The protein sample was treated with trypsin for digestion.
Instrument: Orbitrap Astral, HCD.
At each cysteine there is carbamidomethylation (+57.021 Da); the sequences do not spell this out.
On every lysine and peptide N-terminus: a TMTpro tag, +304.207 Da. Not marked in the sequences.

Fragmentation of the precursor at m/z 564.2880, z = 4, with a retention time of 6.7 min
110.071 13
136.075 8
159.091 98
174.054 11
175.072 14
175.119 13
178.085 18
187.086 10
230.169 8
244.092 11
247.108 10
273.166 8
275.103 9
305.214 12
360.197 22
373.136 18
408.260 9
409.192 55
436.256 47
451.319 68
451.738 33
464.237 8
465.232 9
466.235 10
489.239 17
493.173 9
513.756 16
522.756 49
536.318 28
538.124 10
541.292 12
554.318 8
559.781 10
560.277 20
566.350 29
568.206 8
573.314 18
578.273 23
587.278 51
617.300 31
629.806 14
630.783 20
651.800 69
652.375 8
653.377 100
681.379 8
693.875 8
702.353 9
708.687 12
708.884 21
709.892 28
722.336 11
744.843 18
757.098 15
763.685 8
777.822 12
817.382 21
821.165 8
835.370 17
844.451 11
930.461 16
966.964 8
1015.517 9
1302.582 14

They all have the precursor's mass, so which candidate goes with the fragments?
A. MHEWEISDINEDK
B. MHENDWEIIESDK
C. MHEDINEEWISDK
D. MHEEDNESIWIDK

MHEDINEEWISDK, listed as C. Matching the b and y ions to the spectrum gives 5 for A, 6 for B, 15 for C and 5 for D.

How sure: high
Ion assignments:
110.071  imm H
159.091  imm W
244.092  internal-NE
305.214  cleaved tag
373.136  internal-NEE
408.260  a1
409.192  b4^2
436.256  b1
451.319  y1
513.756  b6-H2O^2
522.756  b6^2
541.292  y6^2
559.781  prec-H2O^4
566.350  y2
573.314  b2
578.273  b7-H2O^2
587.278  b7^2
651.800  b8^2
653.377  y3
702.353  b3
744.843  b9^2
817.382  b4
930.461  b5
1302.582  b8